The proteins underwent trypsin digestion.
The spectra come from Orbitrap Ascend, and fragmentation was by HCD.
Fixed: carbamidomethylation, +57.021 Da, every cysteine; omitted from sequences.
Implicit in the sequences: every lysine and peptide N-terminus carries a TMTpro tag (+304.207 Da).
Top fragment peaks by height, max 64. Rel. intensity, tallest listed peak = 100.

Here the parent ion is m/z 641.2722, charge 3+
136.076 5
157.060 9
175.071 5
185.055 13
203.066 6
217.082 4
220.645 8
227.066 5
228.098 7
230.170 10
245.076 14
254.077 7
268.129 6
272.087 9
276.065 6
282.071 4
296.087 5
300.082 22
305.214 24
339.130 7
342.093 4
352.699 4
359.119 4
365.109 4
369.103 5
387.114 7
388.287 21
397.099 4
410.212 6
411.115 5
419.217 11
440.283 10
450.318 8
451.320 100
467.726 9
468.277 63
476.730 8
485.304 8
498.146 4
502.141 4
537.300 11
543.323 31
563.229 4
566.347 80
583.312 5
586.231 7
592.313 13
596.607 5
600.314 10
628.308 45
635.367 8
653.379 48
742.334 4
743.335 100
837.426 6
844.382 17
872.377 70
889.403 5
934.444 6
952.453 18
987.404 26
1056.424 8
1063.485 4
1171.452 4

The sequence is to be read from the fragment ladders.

The precursor at m/z 641.2722, charge 3+, has a neutral mass of 1920.795 Da.

The y series goes from the C-terminus, and its starting value is water plus a proton (19.018):
y1 451.320: +432.302 = K(+304.21)
y2 566.347: +115.027 = D
y3 653.379: +87.032 = S
Last y ion to whole peptide (MH+): 1268.42 = residues left unassigned

Series: b; read from: N-terminus; start: a proton (1.007):
b1 468.277: +467.270 = Y with the terminal +304.21
b2 628.308: +160.031 = C(+57.02)
b3 743.335: +115.027 = D
b4 872.377: +129.042 = E
b5 987.404: +115.027 = D

The complement of y 653.379 lies 282.03 from b 987.404: residues left unassigned

From these steps alone: YCDED(282.03 Da)SDK.

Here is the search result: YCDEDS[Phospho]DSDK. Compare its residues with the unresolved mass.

- S[Phospho]D: calculated 282.025, observed 282.03
Peptide mass: 1920.795 Da (calculated).

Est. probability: 98%
What each peak is:
- immonium Y, 136.076
- int DS-CO, 175.071
- int DS-H2O, 185.055
- int DS, 203.066
- int DE-CO, 217.082
- int DE-H2O, 227.066
- int DE, 245.076
- int CD, 276.065
- cleaved tag, 305.214
- y5-H3PO4++, 419.217
- a1, 440.283
- y1, 451.320
- b1, 468.277
- y6-H3PO4++, 476.730
- y2, 566.347
- a2, 600.314
- b2, 628.308
- y3-H2O, 635.367
- y3, 653.379
- b3, 743.335
- y5-H3PO4, 837.426
- a4, 844.382
- b4, 872.377
- y6-H3PO4, 952.453
- b5, 987.404
- b6-H3PO4, 1056.424
- b7-H3PO4, 1171.452